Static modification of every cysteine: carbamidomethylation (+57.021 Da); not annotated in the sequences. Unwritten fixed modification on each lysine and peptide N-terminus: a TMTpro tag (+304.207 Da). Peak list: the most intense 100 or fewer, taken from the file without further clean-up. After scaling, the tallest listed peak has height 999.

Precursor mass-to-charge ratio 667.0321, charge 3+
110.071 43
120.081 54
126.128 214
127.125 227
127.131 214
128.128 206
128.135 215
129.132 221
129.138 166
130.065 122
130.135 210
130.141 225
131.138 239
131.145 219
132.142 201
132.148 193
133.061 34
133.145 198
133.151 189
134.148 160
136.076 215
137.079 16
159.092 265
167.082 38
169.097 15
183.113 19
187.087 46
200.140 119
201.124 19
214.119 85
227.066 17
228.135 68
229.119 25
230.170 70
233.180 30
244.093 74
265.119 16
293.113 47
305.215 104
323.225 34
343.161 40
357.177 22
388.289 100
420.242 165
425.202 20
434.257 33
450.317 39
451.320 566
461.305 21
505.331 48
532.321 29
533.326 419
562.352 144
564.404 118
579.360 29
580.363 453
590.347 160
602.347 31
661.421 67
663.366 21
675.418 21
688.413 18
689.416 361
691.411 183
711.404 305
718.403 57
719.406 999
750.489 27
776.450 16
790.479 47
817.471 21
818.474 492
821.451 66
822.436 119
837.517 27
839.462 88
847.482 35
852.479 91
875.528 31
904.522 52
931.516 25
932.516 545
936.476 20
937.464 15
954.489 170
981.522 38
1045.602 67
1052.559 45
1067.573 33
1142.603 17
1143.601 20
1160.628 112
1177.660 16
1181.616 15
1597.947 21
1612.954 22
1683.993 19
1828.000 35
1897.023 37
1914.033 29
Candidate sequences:
1) DLWVNIDQMEK	0.99
Calculated mass: 1998.0741 Da | Share of listed intensity explained: 79% | Bond coverage: 10 of 10 | From protein: Plexin domain containing 2 (Plxdc2, A0ABK0LUU7) | Residues: 142-152 | Residues the ladder does not order: none
What each peak is: 126.128 = reporter; 127.125 = reporter; 127.131 = reporter; 128.128 = reporter; 128.135 = reporter; 129.132 = reporter; 129.138 = reporter; 130.135 = reporter; 130.141 = reporter; 131.138 = reporter; 131.145 = reporter; 132.142 = reporter; 132.148 = reporter; 133.145 = reporter; 133.151 = reporter; 134.148 = reporter; 159.092 = imm W; 200.140 = NI-CO internal; 201.124 = ID-CO internal; 214.119 = VN internal; 228.135 = NI internal; 229.119 = ID internal; 244.093 = DQ internal; 305.215 = tag ion; 343.161 = NID internal; 357.177 = IDQ internal; 420.242 = b1; 451.320 = y1; 505.331 = a2; 533.326 = b2; 562.352 = y2-H2O; 580.363 = y2; 691.411 = a3; 711.404 = y3; 719.406 = b3; 790.479 = a4; 818.474 = b4; 821.451 = y4-H2O; 822.436 = y4-NH3; 839.462 = y4; 904.522 = a5; 932.516 = b5; 936.476 = y5-H2O; 937.464 = y5-NH3; 954.489 = y5; 1045.602 = b6; 1067.573 = y6; 1143.601 = b7-NH3; 1160.628 = b7; 1181.616 = y7

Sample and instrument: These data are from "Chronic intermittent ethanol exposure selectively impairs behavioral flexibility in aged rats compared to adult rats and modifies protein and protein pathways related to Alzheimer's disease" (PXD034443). Biological source: Rattus norvegicus. Protease for the digest: trypsin. The instrument used was Q Exactive HF.